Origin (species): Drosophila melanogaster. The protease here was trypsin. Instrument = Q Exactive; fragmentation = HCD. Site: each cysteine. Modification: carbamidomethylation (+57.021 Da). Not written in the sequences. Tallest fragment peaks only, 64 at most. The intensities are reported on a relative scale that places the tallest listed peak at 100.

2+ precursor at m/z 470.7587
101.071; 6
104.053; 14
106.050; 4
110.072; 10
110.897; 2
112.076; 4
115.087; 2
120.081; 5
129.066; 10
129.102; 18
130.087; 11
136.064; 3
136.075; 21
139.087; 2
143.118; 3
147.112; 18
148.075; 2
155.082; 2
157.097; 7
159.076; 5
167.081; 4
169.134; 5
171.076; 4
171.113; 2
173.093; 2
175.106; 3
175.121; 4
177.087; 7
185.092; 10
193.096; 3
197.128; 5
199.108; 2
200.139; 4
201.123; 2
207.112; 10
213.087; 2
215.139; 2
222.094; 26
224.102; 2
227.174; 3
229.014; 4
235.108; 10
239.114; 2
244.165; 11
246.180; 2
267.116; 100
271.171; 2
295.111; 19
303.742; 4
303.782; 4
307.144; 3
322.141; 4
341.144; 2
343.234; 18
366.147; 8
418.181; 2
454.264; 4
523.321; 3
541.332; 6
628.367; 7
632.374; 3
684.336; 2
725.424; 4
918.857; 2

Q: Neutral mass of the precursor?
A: In daltons, 939.503, from (m/z − 1.00728) × 2.

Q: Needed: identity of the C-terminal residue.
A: That is lysine (K).

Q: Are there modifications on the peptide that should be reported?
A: No.

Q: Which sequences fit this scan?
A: AGSPSPTPVK, 0.99

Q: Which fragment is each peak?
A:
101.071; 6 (a2)
104.053; 14 (none)
106.050; 4 (none)
110.072; 10 (none)
110.897; 2 (none)
112.076; 4 (none)
115.087; 2 (none)
120.081; 5 (none)
129.066; 10 (b2)
129.102; 18 (y1-18)
130.087; 11 (y1-17)
136.064; 3 (none)
136.075; 21 (none)
139.087; 2 (none)
143.118; 3 (none)
147.112; 18 (y1)
148.075; 2 (none)
155.082; 2 (none)
157.097; 7 (none)
159.076; 5 (none)
167.081; 4 (none)
169.134; 5 (none)
171.076; 4 (none)
171.113; 2 (none)
173.093; 2 (none)
175.106; 3 (none)
175.121; 4 (none)
177.087; 7 (none)
185.092; 10 (none)
193.096; 3 (none)
197.128; 5 (none)
199.108; 2 (none)
200.139; 4 (none)
201.123; 2 (none)
207.112; 10 (none)
213.087; 2 (none)
215.139; 2 (none)
222.094; 26 (none)
224.102; 2 (none)
227.174; 3 (none)
229.014; 4 (none)
235.108; 10 (none)
239.114; 2 (none)
244.165; 11 (none)
246.180; 2 (y2)
267.116; 100 (none)
271.171; 2 (y5^2)
295.111; 19 (none)
303.742; 4 (none)
303.782; 4 (none)
307.144; 3 (none)
322.141; 4 (none)
341.144; 2 (none)
343.234; 18 (y3)
366.147; 8 (none)
418.181; 2 (none)
454.264; 4 (none)
523.321; 3 (y5-18)
541.332; 6 (y5)
628.367; 7 (y6)
632.374; 3 (none)
684.336; 2 (none)
725.424; 4 (y7)
918.857; 2 (none)

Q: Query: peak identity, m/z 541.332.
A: Ion y5 is the peak at m/z 541.332: the last 5 residues (PTPVK), charge 1+.

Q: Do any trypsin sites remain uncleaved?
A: The peptide contains none.

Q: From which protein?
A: Mf5 protein (Mf, Q9VFC7), residues 256 to 265 (shared; other genes: 1).